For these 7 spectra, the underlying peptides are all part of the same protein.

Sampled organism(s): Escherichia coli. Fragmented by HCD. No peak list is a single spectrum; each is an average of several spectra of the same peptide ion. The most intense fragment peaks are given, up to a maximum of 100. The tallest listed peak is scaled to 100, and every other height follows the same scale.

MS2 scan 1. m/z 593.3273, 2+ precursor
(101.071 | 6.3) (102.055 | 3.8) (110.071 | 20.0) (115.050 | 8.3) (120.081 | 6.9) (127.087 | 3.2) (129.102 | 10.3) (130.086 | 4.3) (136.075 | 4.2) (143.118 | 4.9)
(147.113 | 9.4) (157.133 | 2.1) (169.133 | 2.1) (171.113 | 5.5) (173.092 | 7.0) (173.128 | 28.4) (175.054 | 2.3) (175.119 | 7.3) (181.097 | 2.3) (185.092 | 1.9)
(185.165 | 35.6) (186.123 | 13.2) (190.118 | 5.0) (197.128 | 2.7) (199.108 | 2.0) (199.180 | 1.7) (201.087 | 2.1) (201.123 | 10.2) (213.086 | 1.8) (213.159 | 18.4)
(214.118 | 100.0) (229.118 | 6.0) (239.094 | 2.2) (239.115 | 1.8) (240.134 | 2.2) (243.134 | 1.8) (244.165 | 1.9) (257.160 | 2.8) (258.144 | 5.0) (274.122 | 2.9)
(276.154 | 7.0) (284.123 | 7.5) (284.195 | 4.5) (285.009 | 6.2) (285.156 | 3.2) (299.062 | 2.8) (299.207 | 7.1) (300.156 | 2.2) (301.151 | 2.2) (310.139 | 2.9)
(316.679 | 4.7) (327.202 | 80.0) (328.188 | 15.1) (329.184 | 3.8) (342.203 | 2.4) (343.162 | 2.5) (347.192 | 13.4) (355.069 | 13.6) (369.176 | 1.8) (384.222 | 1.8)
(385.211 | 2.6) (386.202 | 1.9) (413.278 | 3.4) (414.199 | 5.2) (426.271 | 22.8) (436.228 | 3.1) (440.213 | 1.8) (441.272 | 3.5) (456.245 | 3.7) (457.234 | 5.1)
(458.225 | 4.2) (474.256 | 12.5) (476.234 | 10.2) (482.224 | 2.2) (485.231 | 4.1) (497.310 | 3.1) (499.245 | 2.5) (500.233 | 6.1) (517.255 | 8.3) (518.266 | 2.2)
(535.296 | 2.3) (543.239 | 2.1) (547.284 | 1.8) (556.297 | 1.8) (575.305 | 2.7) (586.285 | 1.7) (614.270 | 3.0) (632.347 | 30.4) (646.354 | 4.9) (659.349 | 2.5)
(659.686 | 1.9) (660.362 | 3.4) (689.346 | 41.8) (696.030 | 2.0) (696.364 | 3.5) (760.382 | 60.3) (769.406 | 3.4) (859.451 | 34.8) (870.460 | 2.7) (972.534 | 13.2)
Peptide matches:
1. [Carbamyl]-AVLVAGGVEAEK (99%)
What each peak is:
immonium E	102.055
b1	115.050
y1-H2O	129.102
y1-NH3	130.086
int(VA-CO)	143.118
y1	147.113
int(VA)	171.113
int(EA-CO)	173.092
int(VL-CO)	185.165
a2	186.123
int(EA)	201.087
int(VE-CO)	201.123
int(VL)	213.159
b2	214.118
int(VE)	229.118
y2-H2O	258.144
y2	276.154
int(LVA)	284.195
int(VAGG)	285.156
a3	299.207
int(VEA)	300.156
b3	327.202
y3-H2O	329.184
int(GGVE)	343.162
y3	347.192
b4	426.271
y4-H2O	458.225
y4	476.234
b5	497.310
y5	575.305
y7	689.346
y8	760.382
y9	859.451
y10	972.534

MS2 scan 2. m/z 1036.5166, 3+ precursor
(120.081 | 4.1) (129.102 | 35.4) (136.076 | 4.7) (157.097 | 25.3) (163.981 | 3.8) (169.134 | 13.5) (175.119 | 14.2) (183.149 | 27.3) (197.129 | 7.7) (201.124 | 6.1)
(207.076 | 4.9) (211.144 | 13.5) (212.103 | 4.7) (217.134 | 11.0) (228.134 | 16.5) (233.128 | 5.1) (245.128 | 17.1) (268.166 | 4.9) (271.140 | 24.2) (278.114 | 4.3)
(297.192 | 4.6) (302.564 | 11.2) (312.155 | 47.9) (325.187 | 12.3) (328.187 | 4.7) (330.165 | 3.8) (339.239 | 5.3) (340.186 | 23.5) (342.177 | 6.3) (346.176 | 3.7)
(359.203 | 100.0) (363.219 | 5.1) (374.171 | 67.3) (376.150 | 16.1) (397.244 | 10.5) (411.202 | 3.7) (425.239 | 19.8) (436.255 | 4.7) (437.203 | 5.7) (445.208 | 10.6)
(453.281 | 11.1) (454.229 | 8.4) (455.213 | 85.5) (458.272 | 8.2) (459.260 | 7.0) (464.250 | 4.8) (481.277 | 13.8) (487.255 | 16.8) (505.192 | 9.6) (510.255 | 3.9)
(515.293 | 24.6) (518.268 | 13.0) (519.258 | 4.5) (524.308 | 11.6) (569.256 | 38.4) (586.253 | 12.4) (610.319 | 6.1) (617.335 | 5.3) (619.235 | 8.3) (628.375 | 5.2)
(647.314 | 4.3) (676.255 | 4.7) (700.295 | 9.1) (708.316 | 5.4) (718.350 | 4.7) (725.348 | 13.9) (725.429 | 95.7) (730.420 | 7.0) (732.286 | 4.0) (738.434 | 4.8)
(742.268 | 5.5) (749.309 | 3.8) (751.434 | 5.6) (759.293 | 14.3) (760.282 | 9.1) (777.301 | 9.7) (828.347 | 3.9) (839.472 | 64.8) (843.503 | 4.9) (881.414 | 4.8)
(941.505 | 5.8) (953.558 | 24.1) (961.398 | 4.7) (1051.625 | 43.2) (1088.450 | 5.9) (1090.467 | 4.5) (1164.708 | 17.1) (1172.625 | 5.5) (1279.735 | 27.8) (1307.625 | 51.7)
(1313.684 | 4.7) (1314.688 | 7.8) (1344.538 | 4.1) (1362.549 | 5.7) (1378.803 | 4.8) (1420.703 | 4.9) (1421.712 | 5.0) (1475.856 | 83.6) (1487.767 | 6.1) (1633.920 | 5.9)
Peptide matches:
1. [Carbamyl]-INPIEDMPYDENGTPVDIVLNPLGVPSR (99%)
What each peak is:
a1	129.102
immonium Y	136.076
b1	157.097
int(PV-CO)	169.134
y1	175.119
int(PI-CO)	183.149
int(PV)	197.129
int(PI)	211.144
int(NP)	212.103
int(LN)	228.134
int(PLG)	268.166
b2	271.140
int(PVD)	312.155
int(NPI)	325.187
int(VDI)	328.187
int(PIE)	340.186
y3-NH3	342.177
y3	359.203
y7++	363.219
int(PYD)	376.150
int(PVDI)	425.239
a4	453.281
int(NPIE)	454.229
int(PIED)	455.213
y4	458.272
b4-NH3	464.250
b4	481.277
int(PYDE)	505.192
y5	515.293
int(PVDIV)	524.308
int(PIEDM)	586.253
b5	610.319
int(PYDEN)	619.235
y6	628.375
int(PYDENG)	676.255
b6-NH3	708.316
b6	725.348
y7	725.429
y14++	738.434
y8	839.472
y10	1051.625
y11	1164.708
y12	1279.735
y13	1378.803
y14	1475.856
y16	1633.920

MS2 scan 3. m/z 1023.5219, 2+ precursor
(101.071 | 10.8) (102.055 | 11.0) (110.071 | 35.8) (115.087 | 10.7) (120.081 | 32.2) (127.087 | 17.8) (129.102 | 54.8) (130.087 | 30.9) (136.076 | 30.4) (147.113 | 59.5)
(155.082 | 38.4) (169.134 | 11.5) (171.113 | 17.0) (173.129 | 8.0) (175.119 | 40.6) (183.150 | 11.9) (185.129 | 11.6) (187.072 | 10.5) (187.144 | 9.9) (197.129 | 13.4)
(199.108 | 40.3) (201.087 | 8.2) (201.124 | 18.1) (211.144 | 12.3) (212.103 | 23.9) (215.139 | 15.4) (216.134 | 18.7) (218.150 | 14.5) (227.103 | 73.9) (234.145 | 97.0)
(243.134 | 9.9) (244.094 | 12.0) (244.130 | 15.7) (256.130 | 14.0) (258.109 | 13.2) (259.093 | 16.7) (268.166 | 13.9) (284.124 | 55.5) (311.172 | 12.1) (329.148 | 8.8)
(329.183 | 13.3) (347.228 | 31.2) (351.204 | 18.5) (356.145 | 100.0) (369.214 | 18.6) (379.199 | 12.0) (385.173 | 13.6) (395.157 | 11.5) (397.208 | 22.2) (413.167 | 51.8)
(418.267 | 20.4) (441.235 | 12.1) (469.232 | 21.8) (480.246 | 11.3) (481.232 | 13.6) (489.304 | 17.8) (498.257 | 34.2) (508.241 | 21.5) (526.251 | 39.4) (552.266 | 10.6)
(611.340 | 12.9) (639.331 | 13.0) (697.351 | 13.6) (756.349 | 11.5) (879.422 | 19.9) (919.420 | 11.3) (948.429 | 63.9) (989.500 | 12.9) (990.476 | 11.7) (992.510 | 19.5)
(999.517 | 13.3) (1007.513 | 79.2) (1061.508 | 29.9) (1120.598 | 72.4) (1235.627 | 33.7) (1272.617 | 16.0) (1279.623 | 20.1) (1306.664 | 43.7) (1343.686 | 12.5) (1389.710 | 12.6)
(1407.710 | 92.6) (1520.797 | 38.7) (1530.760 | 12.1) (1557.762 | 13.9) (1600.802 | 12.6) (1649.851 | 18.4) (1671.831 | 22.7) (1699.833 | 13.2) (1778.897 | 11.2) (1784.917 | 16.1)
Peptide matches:
1. LGPEEITADIPNVGEAALSK + a sodium ion in place of a proton (+21.982 Da) (site open) (99%)
What each peak is:
immonium E	102.055
y1-H2O	129.102
y1-NH3	130.087
y1	147.113
b2	171.113
y2-H2O	216.134
y2	234.145
b3	268.166
int(GPE)	284.124
int(PNV)	311.172
y3	347.228
int(PEE)	356.145
a4	369.214
b4-H2O	379.199
b4	397.208
int(GPEE)	413.167
y4	418.267
int(PEEI)	469.232
y5	489.304
a5	498.257
b5-H2O	508.241
b5	526.251
a6	611.340
b6	639.331
y7	697.351
y10-H2O	989.500
y10	1007.513
y11	1120.598
y12	1235.627
y13	1306.664
y14	1407.710
y15	1520.797
y16	1649.851
a17	1671.831
b17	1699.833

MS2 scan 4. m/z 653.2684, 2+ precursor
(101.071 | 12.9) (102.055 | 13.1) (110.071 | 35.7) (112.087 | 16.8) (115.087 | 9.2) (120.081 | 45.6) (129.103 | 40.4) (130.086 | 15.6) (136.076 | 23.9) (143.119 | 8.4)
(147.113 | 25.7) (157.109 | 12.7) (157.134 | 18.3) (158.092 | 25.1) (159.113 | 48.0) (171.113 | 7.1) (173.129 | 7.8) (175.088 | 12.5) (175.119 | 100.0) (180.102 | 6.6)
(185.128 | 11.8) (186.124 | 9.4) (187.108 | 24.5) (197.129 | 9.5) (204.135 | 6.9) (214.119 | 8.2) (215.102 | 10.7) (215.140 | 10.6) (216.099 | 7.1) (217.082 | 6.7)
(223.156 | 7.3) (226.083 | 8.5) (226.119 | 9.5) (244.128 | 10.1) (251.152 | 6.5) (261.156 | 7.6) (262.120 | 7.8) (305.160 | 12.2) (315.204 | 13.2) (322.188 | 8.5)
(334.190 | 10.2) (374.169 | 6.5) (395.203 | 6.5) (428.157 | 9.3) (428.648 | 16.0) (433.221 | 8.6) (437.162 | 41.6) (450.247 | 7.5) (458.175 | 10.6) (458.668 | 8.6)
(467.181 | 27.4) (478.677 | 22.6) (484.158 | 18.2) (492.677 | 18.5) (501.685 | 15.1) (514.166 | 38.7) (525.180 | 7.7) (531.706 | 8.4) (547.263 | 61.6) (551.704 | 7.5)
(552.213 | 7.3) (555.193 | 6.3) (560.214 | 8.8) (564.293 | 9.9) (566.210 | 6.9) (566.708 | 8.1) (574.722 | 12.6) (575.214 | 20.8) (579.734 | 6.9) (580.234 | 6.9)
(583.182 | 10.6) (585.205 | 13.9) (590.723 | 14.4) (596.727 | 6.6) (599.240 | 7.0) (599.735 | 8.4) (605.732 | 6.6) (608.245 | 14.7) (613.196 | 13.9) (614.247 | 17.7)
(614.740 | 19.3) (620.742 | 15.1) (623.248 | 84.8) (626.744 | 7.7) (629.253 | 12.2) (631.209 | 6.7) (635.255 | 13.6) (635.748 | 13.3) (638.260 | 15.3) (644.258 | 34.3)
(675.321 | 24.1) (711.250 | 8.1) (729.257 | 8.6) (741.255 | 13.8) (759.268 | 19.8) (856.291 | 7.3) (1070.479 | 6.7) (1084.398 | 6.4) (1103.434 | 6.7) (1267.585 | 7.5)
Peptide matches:
1. SVGEMAENQFR + a potassium ion in place of a proton (+37.956 Da) (site open) (99%)
What each peak is:
immonium Q	101.071
immonium E	102.055
immonium R-NH3	112.087
immonium F	120.081
y1-H2O	157.109
y1-NH3	158.092
a2	159.113
y1	175.119
b2	187.108
b3-H2O	226.119
b3	244.128
y2-NH3	305.160
y2	322.188
y6-NH3++	374.169
y3-NH3	433.221
y3	450.247
y8++	531.706
y4-NH3	547.263
y9-NH3++	551.704
y9-NH3++ isotope	552.213
y9++	560.214
y4	564.293
a6	585.205
b6	613.196
parent-H2O++	644.258
y5-H2O	675.321
b8	856.291

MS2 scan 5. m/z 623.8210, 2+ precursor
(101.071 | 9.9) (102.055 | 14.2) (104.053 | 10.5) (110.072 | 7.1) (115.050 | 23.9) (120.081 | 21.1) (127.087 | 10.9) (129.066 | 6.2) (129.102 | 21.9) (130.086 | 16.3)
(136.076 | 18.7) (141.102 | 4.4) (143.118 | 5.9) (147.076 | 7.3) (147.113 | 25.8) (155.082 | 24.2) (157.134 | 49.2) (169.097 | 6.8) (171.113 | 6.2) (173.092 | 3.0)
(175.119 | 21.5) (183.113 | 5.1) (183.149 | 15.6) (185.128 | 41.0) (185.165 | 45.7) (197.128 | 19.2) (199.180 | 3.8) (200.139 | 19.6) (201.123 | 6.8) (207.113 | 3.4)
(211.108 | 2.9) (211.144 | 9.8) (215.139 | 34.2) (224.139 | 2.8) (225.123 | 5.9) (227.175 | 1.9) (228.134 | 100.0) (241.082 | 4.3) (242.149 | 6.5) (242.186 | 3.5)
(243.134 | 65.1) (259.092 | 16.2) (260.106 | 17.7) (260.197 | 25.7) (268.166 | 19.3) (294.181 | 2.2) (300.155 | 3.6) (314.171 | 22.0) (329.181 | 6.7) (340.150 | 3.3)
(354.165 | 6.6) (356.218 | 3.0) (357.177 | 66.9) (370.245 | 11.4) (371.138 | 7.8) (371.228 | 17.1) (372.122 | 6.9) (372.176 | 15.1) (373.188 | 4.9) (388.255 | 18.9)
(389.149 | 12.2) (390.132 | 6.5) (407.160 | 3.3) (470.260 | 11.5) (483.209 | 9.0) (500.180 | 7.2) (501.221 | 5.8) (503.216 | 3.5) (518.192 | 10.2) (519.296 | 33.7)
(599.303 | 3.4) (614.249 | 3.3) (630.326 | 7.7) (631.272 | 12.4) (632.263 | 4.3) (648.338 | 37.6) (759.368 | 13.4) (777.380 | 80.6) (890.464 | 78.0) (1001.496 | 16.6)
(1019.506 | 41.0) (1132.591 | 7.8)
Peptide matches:
1. [Carbamyl]-ALEIEEMQLK (99%)
What each peak is:
immonium Q	101.071
immonium E	102.055
immonium M	104.053
b1	115.050
y1-H2O	129.102
y1-NH3	130.086
y1	147.113
a2	200.139
int(LE-CO)	215.139
int(LE-H2O)	225.123
b2	228.134
int(EE-H2O)	241.082
int(QL)	242.149
y2-H2O	242.186
int(LE)	243.134
int(EE)	259.092
int(MQ)	260.106
y2	260.197
a3	329.181
int(EIE-H2O)	354.165
int(LEI)	356.218
b3	357.177
y3-H2O	370.245
int(EMQ-H2O)	371.138
y3-NH3	371.228
int(EEM-H2O)	372.122
int(EIE)	372.176
int(MQL)	373.188
y3	388.255
int(EMQ)	389.149
int(EEM)	390.132
b4	470.260
int(EIEE)	501.221
int(IEEM)	503.216
int(EEMQ)	518.192
y4	519.296
b5	599.303
y5-H2O	630.326
y5	648.338
y6-H2O	759.368
y6	777.380
y7	890.464
y8-H2O	1001.496
y8	1019.506
y9	1132.591

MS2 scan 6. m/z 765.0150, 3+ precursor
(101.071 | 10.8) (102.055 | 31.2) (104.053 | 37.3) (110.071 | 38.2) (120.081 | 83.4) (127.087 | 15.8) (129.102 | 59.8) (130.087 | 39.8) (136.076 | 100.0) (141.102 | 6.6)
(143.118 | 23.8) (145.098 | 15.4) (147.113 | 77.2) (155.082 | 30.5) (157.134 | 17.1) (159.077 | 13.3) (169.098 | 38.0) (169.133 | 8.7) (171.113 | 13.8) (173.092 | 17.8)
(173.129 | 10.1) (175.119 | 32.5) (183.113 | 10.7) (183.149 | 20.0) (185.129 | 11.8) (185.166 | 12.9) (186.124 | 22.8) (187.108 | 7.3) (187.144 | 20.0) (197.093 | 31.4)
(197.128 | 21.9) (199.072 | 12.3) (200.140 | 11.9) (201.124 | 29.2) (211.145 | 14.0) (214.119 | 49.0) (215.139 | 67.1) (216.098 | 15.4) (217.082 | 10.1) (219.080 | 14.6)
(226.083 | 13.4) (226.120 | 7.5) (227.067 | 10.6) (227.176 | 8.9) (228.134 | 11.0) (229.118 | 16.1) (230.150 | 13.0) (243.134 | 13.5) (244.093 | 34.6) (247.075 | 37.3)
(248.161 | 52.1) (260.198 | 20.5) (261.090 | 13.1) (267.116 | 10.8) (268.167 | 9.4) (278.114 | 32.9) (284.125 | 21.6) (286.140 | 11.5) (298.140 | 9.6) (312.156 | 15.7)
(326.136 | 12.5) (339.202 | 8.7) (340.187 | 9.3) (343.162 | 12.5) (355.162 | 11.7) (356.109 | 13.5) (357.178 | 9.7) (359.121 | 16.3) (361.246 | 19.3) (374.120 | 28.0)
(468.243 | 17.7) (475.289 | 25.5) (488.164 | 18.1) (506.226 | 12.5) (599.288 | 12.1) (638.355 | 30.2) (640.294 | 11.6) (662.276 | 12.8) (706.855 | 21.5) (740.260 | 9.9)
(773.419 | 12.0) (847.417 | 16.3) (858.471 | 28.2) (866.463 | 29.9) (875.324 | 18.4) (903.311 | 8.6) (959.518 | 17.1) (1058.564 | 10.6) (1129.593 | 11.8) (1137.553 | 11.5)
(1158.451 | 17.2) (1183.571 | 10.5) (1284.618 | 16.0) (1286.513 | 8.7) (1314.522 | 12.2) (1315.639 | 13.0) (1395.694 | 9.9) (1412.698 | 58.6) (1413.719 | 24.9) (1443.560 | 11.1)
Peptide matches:
1. VNEDEMYPGEAGIDIYNLTK plus a sodium ion in place of a proton (+21.982 Da), site not determined (99%)
What each peak is:
immonium E	102.055
immonium M	104.053
y1-H2O	129.102
y1-NH3	130.087
immonium Y	136.076
y1	147.113
a2	186.124
b2-NH3	197.093
b2	214.119
y2-H2O	230.150
y2	248.161
int(PGE)	284.125
b3-NH3	326.136
b3	343.162
int(PGEA)	355.162
int(EDE-H2O)	356.109
int(NED)	359.121
y3	361.246
int(EDE)	374.120
y4	475.289
int(NEDE)	488.164
y5	638.355
y13++	706.855
y9	1058.564
y10	1129.593
y12	1315.639
y13-NH3	1395.694
y13	1412.698
y13 isotope	1413.719

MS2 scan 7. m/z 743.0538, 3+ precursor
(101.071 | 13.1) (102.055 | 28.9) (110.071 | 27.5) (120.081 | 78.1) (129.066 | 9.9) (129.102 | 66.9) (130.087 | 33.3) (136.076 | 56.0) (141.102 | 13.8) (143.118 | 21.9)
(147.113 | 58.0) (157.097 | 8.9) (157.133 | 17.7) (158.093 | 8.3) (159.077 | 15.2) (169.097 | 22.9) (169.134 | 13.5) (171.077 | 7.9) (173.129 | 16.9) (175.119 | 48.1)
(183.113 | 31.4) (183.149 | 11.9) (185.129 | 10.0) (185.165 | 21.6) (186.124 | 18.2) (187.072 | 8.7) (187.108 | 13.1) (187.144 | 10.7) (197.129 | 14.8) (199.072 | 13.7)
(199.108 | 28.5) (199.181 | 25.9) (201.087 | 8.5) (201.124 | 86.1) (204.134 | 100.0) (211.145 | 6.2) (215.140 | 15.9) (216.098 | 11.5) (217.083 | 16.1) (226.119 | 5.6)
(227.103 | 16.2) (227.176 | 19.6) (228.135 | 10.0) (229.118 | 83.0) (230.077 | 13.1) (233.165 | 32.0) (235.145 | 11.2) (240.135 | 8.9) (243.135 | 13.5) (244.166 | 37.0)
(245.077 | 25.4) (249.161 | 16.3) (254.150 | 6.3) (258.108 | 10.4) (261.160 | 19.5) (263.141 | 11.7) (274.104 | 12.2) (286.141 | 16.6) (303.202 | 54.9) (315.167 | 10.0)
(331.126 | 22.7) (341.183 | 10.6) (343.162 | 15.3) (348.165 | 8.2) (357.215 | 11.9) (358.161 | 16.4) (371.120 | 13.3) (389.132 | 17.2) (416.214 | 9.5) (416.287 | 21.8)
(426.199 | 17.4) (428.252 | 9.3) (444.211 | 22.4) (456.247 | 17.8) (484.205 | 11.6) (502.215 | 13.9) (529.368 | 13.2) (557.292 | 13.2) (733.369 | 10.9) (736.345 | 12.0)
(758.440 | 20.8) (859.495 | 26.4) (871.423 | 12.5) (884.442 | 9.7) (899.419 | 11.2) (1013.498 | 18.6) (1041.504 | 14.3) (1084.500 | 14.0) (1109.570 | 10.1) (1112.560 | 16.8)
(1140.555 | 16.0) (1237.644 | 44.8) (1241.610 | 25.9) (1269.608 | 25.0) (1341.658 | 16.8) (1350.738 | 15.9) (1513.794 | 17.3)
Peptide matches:
1. LDESGIVYIGAEVTGGDILVGK with a sodium ion in place of a proton (+21.982 Da); the site is not settled (99%)
What each peak is:
immonium E	102.055
y1-H2O	129.102
y1-NH3	130.087
immonium Y	136.076
y1	147.113
y2-H2O	186.124
y2-NH3	187.108
a2	201.124
y2	204.134
int(TGG)	216.098
b2	229.118
int(GGD)	230.077
int(ESG)	274.104
int(GDI)	286.141
y3	303.202
int(VTGG)	315.167
int(TGGD)	331.126
int(GGDI)	343.162
int(SGIV)	357.215
b3	358.161
int(DESG)	389.132
y4	416.287
b5-H2O	484.205
b5	502.215
y5	529.368
y8	758.440
y9	859.495
y11	1109.570
y13	1237.644
a12	1241.610
b12	1269.608
y14	1350.738
y15	1513.794

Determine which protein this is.
DNA-directed RNA polymerase subunit beta (rpoB, P0A8V2).

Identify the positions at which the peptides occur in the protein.
SVGEMAENQFR (455-465), VNEDEMYPGEAGIDIYNLTK (736-755), LGPEEITADIPNVGEAALSK (845-864), LDESGIVYIGAEVTGGDILVGK (865-886), ALEIEEMQLK (945-954), AVLVAGGVEAEK (977-988), INPIEDMPYDENGTPVDIVLNPLGVPSR (1079-1106).

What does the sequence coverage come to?
Of the 1342 residues in the protein, the peptides cover 123, or 9%.